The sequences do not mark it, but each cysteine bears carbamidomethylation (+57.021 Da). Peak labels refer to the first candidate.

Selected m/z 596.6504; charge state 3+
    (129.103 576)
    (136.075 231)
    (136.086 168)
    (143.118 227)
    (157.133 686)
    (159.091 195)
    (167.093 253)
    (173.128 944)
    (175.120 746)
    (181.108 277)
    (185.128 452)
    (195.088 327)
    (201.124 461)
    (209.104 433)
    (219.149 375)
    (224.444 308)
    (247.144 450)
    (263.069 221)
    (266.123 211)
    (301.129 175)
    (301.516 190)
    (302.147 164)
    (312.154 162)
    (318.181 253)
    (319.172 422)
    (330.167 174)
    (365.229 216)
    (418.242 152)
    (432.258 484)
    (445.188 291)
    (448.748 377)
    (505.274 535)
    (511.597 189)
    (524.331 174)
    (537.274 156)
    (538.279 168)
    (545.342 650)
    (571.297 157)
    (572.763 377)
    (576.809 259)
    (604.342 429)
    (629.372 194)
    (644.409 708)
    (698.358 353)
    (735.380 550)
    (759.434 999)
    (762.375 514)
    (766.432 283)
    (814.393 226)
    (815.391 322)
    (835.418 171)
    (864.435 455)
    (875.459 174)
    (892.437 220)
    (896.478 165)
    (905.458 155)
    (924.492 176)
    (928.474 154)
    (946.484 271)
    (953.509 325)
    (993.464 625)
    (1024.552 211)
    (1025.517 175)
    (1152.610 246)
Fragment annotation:
y1 +R 175.120
y3 +GS 319.172
y4 +L 432.258
y5 +L 545.342
y6 +V 644.409
y7 +D 759.434
y8 +H 896.478
y8^2+ 448.748
y9 +G 953.509
y10 +A 1024.552
y12 +GA 1152.610
y12^2+ 576.809
y14^2+ +GW 698.358
y15^3+ +H 511.597
b2 +AL 185.128
b9 835.418
b10 +G 892.437
b12^2+ +HD 572.763
b15^2+ +VLL 735.380
y3-NH3 302.147
a2 157.133
internal-HG-CO 167.093
internal-AH-CO 181.108
internal-HG 195.088
internal-AH 209.104
internal-AHG 266.123
internal-GWG 301.129
Imm-W 159.091
Sequence: ALAHGWGAAGHDVLLGSR
Estimated confidence: 99%
Chemical formula: C79H122N26O22; Precursor error: +3.7 ppm; Matched intensity: 50%; Bond coverage: 13 of 17; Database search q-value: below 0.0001

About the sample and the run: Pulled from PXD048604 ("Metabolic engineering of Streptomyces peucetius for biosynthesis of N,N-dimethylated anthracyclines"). Sample: Streptomyces peucetius subsp. caesius. Protease for the digest: trypsin. Fragmentation: HCD; instrument: Q Exactive HF.